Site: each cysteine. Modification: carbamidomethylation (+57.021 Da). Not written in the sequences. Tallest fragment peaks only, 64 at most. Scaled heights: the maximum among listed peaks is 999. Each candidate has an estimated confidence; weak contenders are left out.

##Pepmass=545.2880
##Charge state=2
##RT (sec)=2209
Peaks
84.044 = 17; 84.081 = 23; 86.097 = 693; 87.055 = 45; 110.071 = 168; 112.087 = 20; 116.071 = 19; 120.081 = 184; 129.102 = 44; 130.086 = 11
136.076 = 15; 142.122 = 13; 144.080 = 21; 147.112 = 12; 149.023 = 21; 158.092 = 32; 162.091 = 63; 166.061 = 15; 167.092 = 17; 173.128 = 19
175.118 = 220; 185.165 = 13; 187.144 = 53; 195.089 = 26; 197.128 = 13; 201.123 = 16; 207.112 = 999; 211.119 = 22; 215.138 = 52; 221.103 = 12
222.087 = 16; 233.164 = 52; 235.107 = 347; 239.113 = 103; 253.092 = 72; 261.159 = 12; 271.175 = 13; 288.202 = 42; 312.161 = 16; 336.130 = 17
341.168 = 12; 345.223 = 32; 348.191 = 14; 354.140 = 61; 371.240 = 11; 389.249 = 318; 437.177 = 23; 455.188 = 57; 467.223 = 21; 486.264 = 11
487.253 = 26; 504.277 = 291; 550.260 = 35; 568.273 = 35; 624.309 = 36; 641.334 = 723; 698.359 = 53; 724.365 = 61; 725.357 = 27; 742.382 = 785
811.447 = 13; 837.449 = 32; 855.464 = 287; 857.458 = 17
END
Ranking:
1. SFITHDTIR (secure, 99%)
PTMs: none | Calculated monoisotopic mass: 1088.5615 Da | Error: -0.0 ppm | Share of listed intensity explained: 90% | Backbone bonds with an ion: 7 of 8 | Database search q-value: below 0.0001 | Source protein: NADH-cytochrome b5 reductase (G4LXR9) | Protein positions: 54-62 | Precursor neutral mass: 1088.561 Da
Peaks accounted for: 86.097 is imm. L/I | 110.071 is imm. H | 112.087 is imm. R-NH3 | 120.081 is imm. F | 158.092 is y(1)-NH3 | 175.118 is y(1) | 187.144 is int. IT-CO | 197.128 is int. IT-H2O | 207.112 is a(2) | 211.119 is int. TH-CO | 215.138 is int. IT | 221.103 is int. TH-H2O | 233.164 is int. FI-CO | 235.107 is b(2) | 239.113 is int. TH | 253.092 is int. HD | 261.159 is int. FI | 271.175 is y(2)-NH3 | 288.202 is y(2) | 336.130 is int. THD-H2O | 348.191 is b(3) | 354.140 is int. THD | 371.240 is y(3)-H2O | 389.249 is y(3) | 455.188 is int. THDT | 467.223 is int. ITHD | 486.264 is y(4)-H2O | 487.253 is y(4)-NH3 | 504.277 is y(4) | 624.309 is y(5)-NH3 | 641.334 is y(5) | 724.365 is y(6)-H2O | 725.357 is y(6)-NH3 | 742.382 is y(6) | 837.449 is y(7)-H2O | 855.464 is y(7)

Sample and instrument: Derived from Schistosoma mansoni. Conditions of this sample: material: male head; time: adult, 45 days after mouse infection; sex: male. The proteins had been digested by trypsin.